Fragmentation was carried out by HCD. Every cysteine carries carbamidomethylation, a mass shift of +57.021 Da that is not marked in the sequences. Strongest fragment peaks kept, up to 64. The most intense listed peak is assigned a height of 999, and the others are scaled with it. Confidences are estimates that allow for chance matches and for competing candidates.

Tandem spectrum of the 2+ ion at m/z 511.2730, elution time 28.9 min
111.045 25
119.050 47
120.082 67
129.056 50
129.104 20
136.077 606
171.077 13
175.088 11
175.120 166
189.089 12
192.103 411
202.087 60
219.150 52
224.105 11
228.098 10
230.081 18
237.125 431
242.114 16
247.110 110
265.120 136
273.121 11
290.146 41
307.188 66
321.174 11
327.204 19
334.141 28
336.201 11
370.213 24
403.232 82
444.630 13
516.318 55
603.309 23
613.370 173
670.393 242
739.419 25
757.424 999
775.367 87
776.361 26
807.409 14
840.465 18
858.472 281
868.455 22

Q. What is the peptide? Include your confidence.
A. YTSGPLLDR (firm, 99%)

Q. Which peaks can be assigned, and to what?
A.
y1+: 175.120
y2+: 290.146
y3+: 403.232
y4+: 516.318
y5+: 613.370
y5++: 307.188
y6+: 670.393
y7+: 757.424
y8+: 858.472
b2+: 265.120
y2-NH3+: 273.121
y7-H2O+: 739.419
y7-H2O++: 370.213
y8-H2O+: 840.465
b2-H2O+: 247.110
b3-H2O+: 334.141
a2+: 237.125
internal TS-H2O: 171.077
internal TS: 189.089
internal SGP-H2O: 224.105
internal SGP: 242.114
Imm-Y: 136.077

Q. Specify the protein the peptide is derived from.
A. Inositol oxygenase (MIOX, Q9UGB7), residues 31 to 39.

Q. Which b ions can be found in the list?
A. b2.

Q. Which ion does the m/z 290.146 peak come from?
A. For m/z 290.146, the assignment is y2+: the last 2 residues (DR), charge 1+.

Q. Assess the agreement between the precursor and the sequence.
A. That is an error of +7.3 ppm, since the calculated m/z is 511.2693.